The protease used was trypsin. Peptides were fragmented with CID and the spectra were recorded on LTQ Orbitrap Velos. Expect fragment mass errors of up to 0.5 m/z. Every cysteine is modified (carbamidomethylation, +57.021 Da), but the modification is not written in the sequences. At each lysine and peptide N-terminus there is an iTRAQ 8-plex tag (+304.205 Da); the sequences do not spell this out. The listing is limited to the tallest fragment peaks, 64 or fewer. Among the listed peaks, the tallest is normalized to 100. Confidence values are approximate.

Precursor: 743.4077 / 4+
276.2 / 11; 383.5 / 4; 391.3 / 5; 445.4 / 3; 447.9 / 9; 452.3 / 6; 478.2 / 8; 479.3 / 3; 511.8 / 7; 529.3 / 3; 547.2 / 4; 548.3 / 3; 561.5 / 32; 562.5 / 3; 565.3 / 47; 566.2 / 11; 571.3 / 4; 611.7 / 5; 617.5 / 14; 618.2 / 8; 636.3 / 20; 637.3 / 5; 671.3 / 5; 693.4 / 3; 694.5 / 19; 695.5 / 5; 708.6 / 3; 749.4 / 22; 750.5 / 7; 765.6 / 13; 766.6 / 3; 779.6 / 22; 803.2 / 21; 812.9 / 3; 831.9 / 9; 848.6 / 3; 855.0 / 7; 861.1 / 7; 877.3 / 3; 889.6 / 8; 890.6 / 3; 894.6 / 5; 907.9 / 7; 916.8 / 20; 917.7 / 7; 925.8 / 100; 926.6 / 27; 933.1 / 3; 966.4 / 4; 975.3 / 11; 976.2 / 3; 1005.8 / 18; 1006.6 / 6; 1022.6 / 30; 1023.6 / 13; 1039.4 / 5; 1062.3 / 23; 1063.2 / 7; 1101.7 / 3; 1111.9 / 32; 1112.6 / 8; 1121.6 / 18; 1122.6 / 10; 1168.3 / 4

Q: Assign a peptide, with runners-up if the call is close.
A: FIEAEQVPELEAVLHLVIASSDTR
Confidence: very high

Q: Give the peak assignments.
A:
276.2 y2
391.3 y3
447.9 b5++
452.3 b1
478.2 y4
479.3 y4 13C
561.5 b7++
565.3 y5
566.2 y5 13C
617.5 y17+++
636.3 y6
637.3 y6 13C
694.5 b3
695.5 b3 13C
749.4 y7
750.5 y7 13C
765.6 b4
766.6 b4 13C
848.6 y8
894.6 b5
925.8 y17++
975.3 y18++
1005.8 b15++
1022.6 b6
1023.6 b6 13C
1062.3 b16++
1111.9 b17++
1121.6 b7
1122.6 b7 13C
1168.3 b18++

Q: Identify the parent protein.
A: Ecm29 proteasome adaptor and scaffold (Ecpas, A0A8I6A123, Rattus norvegicus), residues 289 to 312; the same sequence is also encoded elsewhere (other genes: 1).

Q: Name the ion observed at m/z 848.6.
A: Ion: y8. m/z: 848.6. Corresponds to the last 8 residues (VIASSDTR), charge 1+.

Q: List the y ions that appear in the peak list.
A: y2, y3, y4, y5, y6, y7, y8, y17 and y18.